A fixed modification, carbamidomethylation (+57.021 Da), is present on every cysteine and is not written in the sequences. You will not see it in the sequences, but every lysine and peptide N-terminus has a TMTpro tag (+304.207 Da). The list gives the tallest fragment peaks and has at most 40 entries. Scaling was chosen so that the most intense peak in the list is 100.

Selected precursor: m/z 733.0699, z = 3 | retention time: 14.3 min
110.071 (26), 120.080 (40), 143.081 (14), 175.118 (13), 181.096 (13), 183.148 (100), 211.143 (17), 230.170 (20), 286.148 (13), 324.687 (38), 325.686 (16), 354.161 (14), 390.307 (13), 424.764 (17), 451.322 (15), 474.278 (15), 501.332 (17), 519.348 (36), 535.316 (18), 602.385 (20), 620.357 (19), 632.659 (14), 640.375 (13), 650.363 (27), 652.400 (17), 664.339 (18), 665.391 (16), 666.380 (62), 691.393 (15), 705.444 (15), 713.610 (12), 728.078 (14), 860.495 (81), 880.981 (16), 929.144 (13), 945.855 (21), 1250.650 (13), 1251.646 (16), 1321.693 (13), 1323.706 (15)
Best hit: ITM[Oxidation]PIAFNEPLSFLQR
How sure: 90%
Other contenders: none
Monoisotopic mass: 2196.1938 Da; Precursor error: -2.7 ppm; Intensity explained: 42%; Taxon: Homo sapiens; Measured neutral mass: 2196.188 Da; Order not shown by the fragments: I1-T2, P4-I5, F7-E9, P10-L11, S12-Q15
Assigned peaks: y7 = 860.495, b3 = 666.380, Imm-F = 120.080, b2 = 519.348, y5 = 650.363, b3-CH4SO = 602.385, b2-H2O = 501.332, y5^2+ = 325.686, y10 13C = 1251.646, y2-NH3 = 286.148, a1 = 390.307, y1 = 175.118, y10 = 1250.650, y11 = 1321.693

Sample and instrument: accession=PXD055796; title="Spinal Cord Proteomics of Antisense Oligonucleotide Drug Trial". In terms of species, the sample is from Homo sapiens. Sample conditions: run type: fraction series; material: spinal cord tissue; extract: high-pH reversed-phase peptide fraction; fraction: 25. The protein sample was treated with trypsin for digestion. Fragmentation by HCD; spectra measured on Orbitrap Astral.